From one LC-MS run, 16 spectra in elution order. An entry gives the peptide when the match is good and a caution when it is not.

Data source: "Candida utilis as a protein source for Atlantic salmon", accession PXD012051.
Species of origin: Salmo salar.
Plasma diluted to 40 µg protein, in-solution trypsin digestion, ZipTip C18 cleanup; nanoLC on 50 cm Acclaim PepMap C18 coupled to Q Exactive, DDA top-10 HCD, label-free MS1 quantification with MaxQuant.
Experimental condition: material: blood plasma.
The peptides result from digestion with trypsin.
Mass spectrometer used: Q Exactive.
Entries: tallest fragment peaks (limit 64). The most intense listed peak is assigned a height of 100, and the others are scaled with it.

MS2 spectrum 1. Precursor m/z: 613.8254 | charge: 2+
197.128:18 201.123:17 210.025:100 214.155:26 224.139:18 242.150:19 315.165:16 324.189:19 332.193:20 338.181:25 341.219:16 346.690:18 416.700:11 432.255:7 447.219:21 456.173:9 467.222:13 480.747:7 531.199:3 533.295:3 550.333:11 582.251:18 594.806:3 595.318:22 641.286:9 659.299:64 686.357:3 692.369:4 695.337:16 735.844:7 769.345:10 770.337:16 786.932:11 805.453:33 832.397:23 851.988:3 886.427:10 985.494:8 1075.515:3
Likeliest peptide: QLVVQPDN[Deamidated]QGK (high, 98%)
Measured neutral mass: 1225.636 Da | Stretches of unproven order: Q1-L2, V4-Q5, P6-D7, Q9-K11
Peak annotations: 214.16 a2+ | 224.14 b2-H2O+ | 242.15 b2+ | 315.17 y3-NH3+ | 324.19 b3-NH3+ | 332.19 y3+ | 341.22 b3+ | 447.22 y4+ | 456.17 internal QPDN[Deamidated] | 550.33 b5-H2O+ | 641.29 y6-H2O+ | 659.30 y6+ | 769.35 y7-H2O+ | 770.34 y7-NH3+ | 886.43 y8+ | 985.49 y9+

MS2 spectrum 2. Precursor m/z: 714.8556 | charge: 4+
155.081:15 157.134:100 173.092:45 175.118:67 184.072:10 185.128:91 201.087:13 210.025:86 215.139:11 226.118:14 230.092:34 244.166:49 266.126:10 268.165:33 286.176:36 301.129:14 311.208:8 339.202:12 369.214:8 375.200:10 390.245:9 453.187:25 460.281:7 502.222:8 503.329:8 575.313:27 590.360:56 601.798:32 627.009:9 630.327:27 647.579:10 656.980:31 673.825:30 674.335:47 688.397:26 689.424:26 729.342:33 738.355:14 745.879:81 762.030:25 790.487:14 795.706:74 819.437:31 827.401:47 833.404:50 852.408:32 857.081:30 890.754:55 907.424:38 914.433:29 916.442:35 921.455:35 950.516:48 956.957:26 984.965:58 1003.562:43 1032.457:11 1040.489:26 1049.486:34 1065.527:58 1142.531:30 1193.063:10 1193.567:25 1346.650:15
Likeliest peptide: LATALTWEHQN[Deamidated]IEGSHDC[Carbamidomethyl]TVSLSKR as its M+2 isotope (fairly high, 85%)
Measured neutral mass: 2855.393 Da (M+2 peak) | Stretches of unproven order: N11-I12, G14-S15, S23-K24
Peak annotations: 155.08 internal AT-H2O | 157.13 a2+ | 173.09 internal AT | 175.12 y1+ | 185.13 b2+ | 215.14 internal LT | 266.13 internal HQ | 268.17 b3-H2O+ | 286.18 b3+ | 339.20 b4-H2O+ | 390.25 y3+ | 453.19 internal WEH | 503.33 y4+ | 590.36 y5+ | 601.80 y10++ | 656.98 y17+++ | 673.83 y12++ | 689.42 y6+ | 729.34 y13-H2O++ | 738.36 y13++ | 745.88 b13-H2O++ | 762.03 y19+++ | 790.49 y7+ | 795.71 y20+++ | 833.40 y21+++ | 852.41 y15++ | 857.08 y22+++ | 890.75 y23+++ | 907.42 y16-H2O++ | 914.43 y24+++ | 916.44 y16++ | 950.52 y8+ | 984.97 y17++ | 1040.49 y18-H2O++ | 1049.49 y18++ | 1065.53 y9+ | 1142.53 y19++ | 1193.06 y20++ | 1193.57 y20++ isotope | 1346.65 y12+

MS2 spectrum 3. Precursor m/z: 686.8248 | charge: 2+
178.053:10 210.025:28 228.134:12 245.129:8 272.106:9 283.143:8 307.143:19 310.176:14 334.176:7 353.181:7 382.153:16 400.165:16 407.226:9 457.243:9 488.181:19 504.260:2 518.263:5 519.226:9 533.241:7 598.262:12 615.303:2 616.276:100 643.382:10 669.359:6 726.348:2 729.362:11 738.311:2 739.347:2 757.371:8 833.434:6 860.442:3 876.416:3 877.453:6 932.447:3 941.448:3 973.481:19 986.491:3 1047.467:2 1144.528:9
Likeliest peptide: C[Pyro-carbamidomethyl]KQPFLPPDC[Carbamidomethyl]K (medium, 75%)
Measured neutral mass: 1371.635 Da
Peak annotations: 245.13 internal PF | 272.11 b2+ | 307.14 y2+ | 382.15 b3-H2O+ | 400.17 b3+ | 519.23 y4+ | 598.26 y5-H2O+ | 616.28 y5+ | 729.36 y6+ | 757.37 b6+ | 973.48 y8+

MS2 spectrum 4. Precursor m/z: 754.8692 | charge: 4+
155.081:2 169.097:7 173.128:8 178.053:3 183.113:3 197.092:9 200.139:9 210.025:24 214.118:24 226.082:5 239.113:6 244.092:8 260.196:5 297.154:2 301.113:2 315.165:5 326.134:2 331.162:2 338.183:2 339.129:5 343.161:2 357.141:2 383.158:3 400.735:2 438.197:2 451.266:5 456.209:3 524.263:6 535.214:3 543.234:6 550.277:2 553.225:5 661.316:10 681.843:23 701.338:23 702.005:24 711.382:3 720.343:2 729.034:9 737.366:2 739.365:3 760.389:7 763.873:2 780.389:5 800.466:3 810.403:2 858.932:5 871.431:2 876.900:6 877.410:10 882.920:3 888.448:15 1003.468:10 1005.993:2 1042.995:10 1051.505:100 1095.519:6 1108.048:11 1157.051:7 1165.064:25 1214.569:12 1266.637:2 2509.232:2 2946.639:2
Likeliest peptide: VNEGSTVNLPC[Carbamidomethyl]ERPPFSKDQVHWYR as its M+1 isotope (high, 99%)
Measured neutral mass: 3015.448 Da (M+1 peak) | Stretches of unproven order: V1-N2, G4-V7, P10-R13, P14-K18, Y24-R25
Peak annotations: 197.09 b2-NH3+ | 214.12 b2+ | 226.08 internal NE-H2O | 244.09 internal NE | 301.11 internal NEG | 315.17 a3+ | 326.13 b3-NH3+ | 331.16 y4++ | 338.18 y2+ | 343.16 b3+ | 383.16 b4-NH3+ | 524.26 y3+ | 543.23 internal PC[Carbamidomethyl]ER | 661.32 y4+ | 701.34 y16+++ | 720.34 b13-NH3++ | 760.39 y5+ | 780.39 y12++ | 871.43 y6-NH3+ | 888.45 y6+ | 1003.47 y7+ | 1043.00 y16-NH3++ | 1051.51 y16++ | 1108.05 y17++ | 1165.06 y18++

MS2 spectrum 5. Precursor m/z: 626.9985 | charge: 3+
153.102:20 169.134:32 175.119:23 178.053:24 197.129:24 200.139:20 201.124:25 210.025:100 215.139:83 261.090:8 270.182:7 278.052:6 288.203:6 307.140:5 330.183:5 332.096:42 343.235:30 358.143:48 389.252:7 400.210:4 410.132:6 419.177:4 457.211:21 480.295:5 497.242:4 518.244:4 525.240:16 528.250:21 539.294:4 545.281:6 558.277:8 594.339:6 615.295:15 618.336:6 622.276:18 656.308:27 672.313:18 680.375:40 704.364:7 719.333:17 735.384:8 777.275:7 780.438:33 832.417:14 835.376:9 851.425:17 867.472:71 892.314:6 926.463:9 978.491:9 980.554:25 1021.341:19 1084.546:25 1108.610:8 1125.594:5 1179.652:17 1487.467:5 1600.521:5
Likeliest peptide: EIPMEVAQISSVNHPVK as its M+1 isotope (high, 99%)
Measured neutral mass: 1877.974 Da (M+1 peak) | Stretches of unproven order: E1-V6, S11-V12, P15-K17
Peak annotations: 215.14 a2+ | 343.24 y3+ | 358.14 internal PME | 457.21 internal PMEV | 480.30 y4+ | 528.25 internal PMEVA | 594.34 y5+ | 656.31 internal PMEVAQ | 780.44 y7+ | 867.47 y8+ | 980.55 y9+ | 1108.61 y10+ | 1179.65 y11+

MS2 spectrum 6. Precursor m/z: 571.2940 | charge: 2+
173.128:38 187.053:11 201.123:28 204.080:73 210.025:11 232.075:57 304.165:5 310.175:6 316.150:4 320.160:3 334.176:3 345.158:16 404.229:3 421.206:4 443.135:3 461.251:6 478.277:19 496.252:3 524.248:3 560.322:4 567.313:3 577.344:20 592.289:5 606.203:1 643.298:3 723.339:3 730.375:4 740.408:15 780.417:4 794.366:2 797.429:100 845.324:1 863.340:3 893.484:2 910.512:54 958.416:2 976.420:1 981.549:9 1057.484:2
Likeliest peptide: C[Carbamidomethyl]AIGYVGFVR (high, 99%)
Measured neutral mass: 1140.573 Da | Stretches of unproven order: G7-R10
Peak annotations: 204.08 a2+ | 232.08 b2+ | 304.17 internal VGF | 320.16 internal GYV | 334.18 internal IGY | 345.16 b3+ | 404.23 y3-NH3+ | 461.25 y4-NH3+ | 478.28 y4+ | 560.32 y5-NH3+ | 577.34 y5+ | 740.41 y6+ | 797.43 y7+ | 893.48 y8-NH3+ | 910.51 y8+ | 981.55 y9+

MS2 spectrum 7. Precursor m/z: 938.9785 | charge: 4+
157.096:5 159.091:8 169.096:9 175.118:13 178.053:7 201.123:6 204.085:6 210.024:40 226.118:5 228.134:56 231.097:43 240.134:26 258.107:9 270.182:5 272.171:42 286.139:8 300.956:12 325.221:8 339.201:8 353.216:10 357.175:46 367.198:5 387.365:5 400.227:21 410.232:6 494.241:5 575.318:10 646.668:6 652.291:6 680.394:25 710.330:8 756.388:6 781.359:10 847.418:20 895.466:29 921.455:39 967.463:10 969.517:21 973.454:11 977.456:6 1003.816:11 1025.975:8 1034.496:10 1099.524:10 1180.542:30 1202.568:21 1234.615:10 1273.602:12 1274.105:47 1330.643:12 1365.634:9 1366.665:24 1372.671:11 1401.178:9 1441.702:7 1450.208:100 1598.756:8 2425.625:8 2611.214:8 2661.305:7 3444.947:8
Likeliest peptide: VQEVGVLQPAAISVYEYYNQKHC[Carbamidomethyl]VKFYHPQR as its M+2 isotope (fairly high, 85%)
Measured neutral mass: 3751.885 Da (M+2 peak) | Stretches of unproven order: V1-Q2, V4-P9, A10-I12, S13-V14, Y15-E16, Y17-H22, C23-K25, F26-H28, P29-Q30
Peak annotations: 175.12 y1+ | 228.13 b2+ | 240.13 internal PAA | 270.18 internal GVL | 286.14 internal EVG | 339.20 internal LQP | 353.22 internal PAAI | 357.18 b3+ | 400.23 y3+ | 847.42 y6+ | 1025.98 y15-NH3++ | 1034.50 y15++ | 1180.54 y17++ | 1234.62 y9+ | 1273.60 y19++ | 1274.11 y19++ isotope | 1330.64 b23-NH3++ | 1401.18 y22++

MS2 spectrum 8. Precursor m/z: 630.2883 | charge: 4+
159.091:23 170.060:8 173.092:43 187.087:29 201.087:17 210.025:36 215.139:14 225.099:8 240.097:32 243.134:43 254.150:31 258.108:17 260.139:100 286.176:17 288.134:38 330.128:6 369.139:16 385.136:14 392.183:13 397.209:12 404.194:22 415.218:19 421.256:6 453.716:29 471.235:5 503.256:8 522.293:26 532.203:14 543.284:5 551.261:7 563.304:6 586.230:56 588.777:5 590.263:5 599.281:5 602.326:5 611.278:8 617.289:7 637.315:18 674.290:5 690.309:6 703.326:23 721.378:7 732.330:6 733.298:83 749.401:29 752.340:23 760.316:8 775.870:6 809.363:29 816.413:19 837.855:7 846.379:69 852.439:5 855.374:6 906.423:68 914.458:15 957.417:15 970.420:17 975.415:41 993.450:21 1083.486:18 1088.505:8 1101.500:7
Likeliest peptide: TWEQEMYHGLIHSPGN[Deamidated]DFIDK (fairly high, 90%)
Measured neutral mass: 2517.124 Da | Stretches of unproven order: T1-W2, E3-E5, M6-Y7, H8-H12, F18-K21
Peak annotations: 159.09 imm W | 260.14 a2+ | 288.13 b2+ | 385.14 internal PGN[Deamidated]D | 421.26 internal HGLI | 453.72 y8++ | 471.24 internal YHGL | 522.29 y4+ | 532.20 internal PGN[Deamidated]DF | 637.32 y5+ | 674.29 b5+ | 752.34 y6+ | 775.87 y14++ | 809.36 y7+ | 846.38 b14-H2O++ | 855.37 b14++ | 906.42 y8+ | 993.45 y9+

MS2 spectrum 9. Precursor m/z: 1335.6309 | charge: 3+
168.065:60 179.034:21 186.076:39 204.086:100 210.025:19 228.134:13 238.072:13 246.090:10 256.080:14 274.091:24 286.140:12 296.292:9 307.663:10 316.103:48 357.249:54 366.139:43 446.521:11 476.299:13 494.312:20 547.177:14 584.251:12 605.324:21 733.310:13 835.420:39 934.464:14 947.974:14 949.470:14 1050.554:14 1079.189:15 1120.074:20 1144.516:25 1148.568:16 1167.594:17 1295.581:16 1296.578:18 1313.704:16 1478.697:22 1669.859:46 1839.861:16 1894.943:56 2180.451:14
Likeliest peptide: TTGC[Carbamidomethyl]SLSEVVNMDAEGNPVFGPAPGSDAFAAAMEKHPLK as its M+2 isotope (low, 55%)
Measured neutral mass: 4003.871 Da (M+2 peak)
Peak annotations: 357.25 y3+ | 476.30 y4-H2O+ | 494.31 y4+ | 835.42 y16++ | 947.97 y19++ | 1167.59 y23-H2O++ | 1313.70 y12+ | 1894.94 y19+

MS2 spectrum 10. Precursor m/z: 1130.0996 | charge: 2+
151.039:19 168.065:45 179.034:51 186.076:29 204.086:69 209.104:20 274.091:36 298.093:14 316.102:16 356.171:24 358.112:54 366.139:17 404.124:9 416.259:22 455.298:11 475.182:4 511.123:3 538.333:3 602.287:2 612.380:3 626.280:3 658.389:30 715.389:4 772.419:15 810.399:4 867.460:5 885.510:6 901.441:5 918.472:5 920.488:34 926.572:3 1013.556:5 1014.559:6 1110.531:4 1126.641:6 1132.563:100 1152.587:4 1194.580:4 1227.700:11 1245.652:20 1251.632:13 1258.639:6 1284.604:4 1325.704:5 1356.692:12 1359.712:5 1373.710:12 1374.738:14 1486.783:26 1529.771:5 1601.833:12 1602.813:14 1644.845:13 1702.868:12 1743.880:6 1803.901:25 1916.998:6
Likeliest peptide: KNVITTDIQIPDFDLEAGIR as its M+1 isotope (fairly high, 90%)
Measured neutral mass: 2258.185 Da (M+1 peak) | Stretches of unproven order: K1-V3, P11-D12, F13-D14, L15-E16, A17-R20
Peak annotations: 416.26 y4+ | 455.30 b4+ | 475.18 internal PDFD | 538.33 b5-H2O+ | 658.39 y6+ | 772.42 b7+ | 885.51 b8+ | 920.49 y8+ | 1013.56 b9+ | 1014.56 b9+ isotope | 1126.64 b10+ | 1132.56 y10+ | 1245.65 y11+ | 1356.69 y12-NH3+ | 1373.71 y12+ | 1486.78 y13+ | 1601.83 y14+ | 1702.87 y15+ | 1803.90 y16+ | 1917.00 y17+

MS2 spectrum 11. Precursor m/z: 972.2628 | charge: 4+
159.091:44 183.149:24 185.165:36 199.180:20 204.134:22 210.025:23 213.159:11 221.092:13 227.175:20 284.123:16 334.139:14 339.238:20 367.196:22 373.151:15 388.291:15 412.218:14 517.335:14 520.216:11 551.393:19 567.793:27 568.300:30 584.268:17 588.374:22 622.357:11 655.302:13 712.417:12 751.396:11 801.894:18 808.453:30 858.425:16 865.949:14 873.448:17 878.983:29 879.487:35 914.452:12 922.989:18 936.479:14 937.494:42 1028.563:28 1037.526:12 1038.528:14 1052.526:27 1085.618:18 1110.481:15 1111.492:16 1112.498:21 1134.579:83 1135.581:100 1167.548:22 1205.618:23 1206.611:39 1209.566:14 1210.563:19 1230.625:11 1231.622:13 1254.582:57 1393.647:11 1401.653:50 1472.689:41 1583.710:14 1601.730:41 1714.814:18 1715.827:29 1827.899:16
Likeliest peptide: LVKPLPADKFNTVFGEWILIEAFSDDEGYAEKLK as its M+3 isotope (high, 99%)
Measured neutral mass: 3885.022 Da (M+3 peak) | Stretches of unproven order: L1-V2, K3-L5, P6-V13, F14-E16, W17-I18, G28-Y29, K32-K34
Peak annotations: 159.09 imm W | 185.17 a2+ | 199.18 internal IL-CO | 213.16 b2+ | 221.09 internal GY | 227.18 internal IL | 284.12 internal PAD | 334.14 internal FGE | 339.24 internal KPL | 373.15 internal GEW | 388.29 y3+ | 412.22 internal PADK | 517.34 y4+ | 520.22 internal FGEW | 551.39 b5+ | 588.37 y5+ | 622.36 internal PLPADK | 712.42 b13++ | 808.45 y7+ | 878.98 b16++ | 879.49 b16++ isotope | 914.45 y16++ | 937.49 y8+ | 1028.56 b18++ | 1052.53 y9+ | 1167.55 y10+ | 1254.58 y11+ | 1401.65 y12+ | 1472.69 y13+ | 1583.71 y14-H2O+ | 1601.73 y14+ | 1714.81 y15+ | 1715.83 y15+ isotope | 1827.90 y16+

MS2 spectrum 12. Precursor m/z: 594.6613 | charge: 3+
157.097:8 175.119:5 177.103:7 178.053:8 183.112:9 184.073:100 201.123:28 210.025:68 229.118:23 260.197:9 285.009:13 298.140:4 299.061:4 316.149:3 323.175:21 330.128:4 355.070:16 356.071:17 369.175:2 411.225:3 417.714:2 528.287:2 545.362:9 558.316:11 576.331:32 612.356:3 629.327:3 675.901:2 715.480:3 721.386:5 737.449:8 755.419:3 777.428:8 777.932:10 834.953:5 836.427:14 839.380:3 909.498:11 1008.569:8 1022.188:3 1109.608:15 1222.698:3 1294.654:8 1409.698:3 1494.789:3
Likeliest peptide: IDLSMLTVGDGLTLAIK and a sodium ion in place of a proton (+21.982 Da), position not fixed by the fragments (fairly high, 85%)
Measured neutral mass: 1780.962 Da
Peak annotations: 201.12 a2+ | 229.12 b2+ | 260.20 y2+ | 298.14 internal DLS-H2O | 316.15 internal DLS | 411.23 b4-H2O+ | 545.36 y5+ | 715.48 y7+ | 777.43 y15++ | 777.93 y15++ isotope | 834.95 y16++ | 909.50 y9+ | 1008.57 y10+ | 1109.61 y11+ | 1222.70 y12+

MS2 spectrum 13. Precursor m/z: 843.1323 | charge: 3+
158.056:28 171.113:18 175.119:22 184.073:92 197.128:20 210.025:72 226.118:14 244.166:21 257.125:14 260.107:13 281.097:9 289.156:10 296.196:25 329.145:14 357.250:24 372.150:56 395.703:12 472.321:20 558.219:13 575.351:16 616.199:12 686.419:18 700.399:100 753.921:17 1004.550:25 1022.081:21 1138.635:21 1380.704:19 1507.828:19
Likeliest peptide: [Carbamyl]-NVDLPVVLQGPITHVTDVDAILR (low, 40%)
Measured neutral mass: 2526.375 Da
Peak annotations: 158.06 b1+ | 175.12 y1+ | 257.13 b2+ | 296.20 internal PVV | 372.15 b3+ | 472.32 y4+ | 686.42 y6+ | 753.92 y14++ | 1004.55 b9-NH3+ | 1022.08 y19++ | 1138.64 y10+

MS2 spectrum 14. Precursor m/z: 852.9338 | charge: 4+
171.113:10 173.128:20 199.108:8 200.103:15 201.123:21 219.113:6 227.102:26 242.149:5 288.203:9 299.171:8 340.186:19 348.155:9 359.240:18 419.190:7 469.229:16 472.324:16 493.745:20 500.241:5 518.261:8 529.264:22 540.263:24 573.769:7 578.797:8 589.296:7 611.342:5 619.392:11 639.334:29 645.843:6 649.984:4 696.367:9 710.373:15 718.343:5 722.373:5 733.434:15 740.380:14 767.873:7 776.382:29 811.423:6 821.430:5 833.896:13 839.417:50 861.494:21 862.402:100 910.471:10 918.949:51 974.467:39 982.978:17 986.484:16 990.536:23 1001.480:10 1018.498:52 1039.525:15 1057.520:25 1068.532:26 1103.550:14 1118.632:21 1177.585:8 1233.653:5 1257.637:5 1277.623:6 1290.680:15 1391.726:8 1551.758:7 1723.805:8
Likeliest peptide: VTPEIEAVAEFAVSQLGDC[Carbamidomethyl]TGDKEQNFLALR as its M+1 isotope (fairly high, 90%)
Measured neutral mass: 3407.706 Da (M+1 peak) | Stretches of unproven order: P3-A7, V8-E10, F11-A12, V13-S14, L30-R31
Peak annotations: 171.11 internal AV | 173.13 a2+ | 199.11 internal TP | 201.12 b2+ | 219.11 internal FA | 227.10 internal PE | 242.15 internal QL | 288.20 y2+ | 299.17 internal QLG | 340.19 internal PEI | 348.16 internal AEF | 359.24 y3+ | 419.19 internal AEFA | 469.23 internal PEIE | 472.32 y4+ | 540.26 internal PEIEA | 619.39 y5+ | 639.33 internal PEIEAV | 645.84 y11++ | 696.37 y12++ | 722.37 b7-H2O+ | 733.43 y6+ | 740.38 b7+ | 767.87 y13-NH3++ | 776.38 y13++ | 833.90 y14++ | 861.49 y7+ | 862.40 y15++ | 918.95 y16++ | 974.47 y17-NH3++ | 982.98 y17++ | 990.54 y8+ | 1039.53 b10+ | 1103.55 y30+++ | 1118.63 y9+ | 1233.65 y10+ | 1257.64 b12+ | 1290.68 y11+ | 1391.73 y12+ | 1551.76 y13+ | 1723.81 y15+

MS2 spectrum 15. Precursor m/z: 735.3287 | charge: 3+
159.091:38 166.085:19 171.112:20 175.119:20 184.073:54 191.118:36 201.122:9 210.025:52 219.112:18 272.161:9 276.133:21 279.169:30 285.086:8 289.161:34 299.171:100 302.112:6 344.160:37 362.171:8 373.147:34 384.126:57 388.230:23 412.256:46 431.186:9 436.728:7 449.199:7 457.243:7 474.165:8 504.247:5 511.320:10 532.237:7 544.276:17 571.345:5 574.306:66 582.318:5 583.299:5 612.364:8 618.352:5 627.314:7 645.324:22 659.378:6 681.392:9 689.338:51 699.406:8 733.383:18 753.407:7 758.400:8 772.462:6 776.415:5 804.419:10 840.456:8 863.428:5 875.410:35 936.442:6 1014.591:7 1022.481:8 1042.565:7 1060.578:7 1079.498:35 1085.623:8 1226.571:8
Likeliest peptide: AFGIDPDNM[Oxidation]FGFWDWVGGR as its M+1 isotope (fairly high, 95%)
Measured neutral mass: 2202.964 Da (M+1 peak) | Stretches of unproven order: A1-F2, I4-D5, P6-M9
Peak annotations: 159.09 imm W | 175.12 y1+ | 191.12 a2+ | 219.11 b2+ | 276.13 b3+ | 289.16 y3+ | 388.23 y4+ | 474.17 internal PDNM[Oxidation] | 504.25 b5+ | 574.31 y5+ | 689.34 y6+ | 875.41 y7+ | 1022.48 y8+ | 1079.50 y9+ | 1226.57 y10+

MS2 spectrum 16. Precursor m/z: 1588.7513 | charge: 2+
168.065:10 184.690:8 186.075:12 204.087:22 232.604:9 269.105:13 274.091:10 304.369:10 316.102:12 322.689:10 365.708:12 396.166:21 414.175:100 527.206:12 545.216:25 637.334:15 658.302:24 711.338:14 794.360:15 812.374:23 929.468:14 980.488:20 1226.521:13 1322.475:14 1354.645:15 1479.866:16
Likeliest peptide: EFHMLATVFDENLSWFLDDNINQFTK as its M+2 isotope (low, 60%)
Measured neutral mass: 3175.488 Da (M+2 peak)
Peak annotations: 269.11 internal HM | 396.17 b3-H2O+ | 414.18 b3+ | 527.21 b4-H2O+ | 545.22 b4+ | 637.33 y5+ | 658.30 b5+ | 711.34 b6-H2O+ | 812.37 b7-H2O+ | 929.47 b8+ | 1354.65 y11+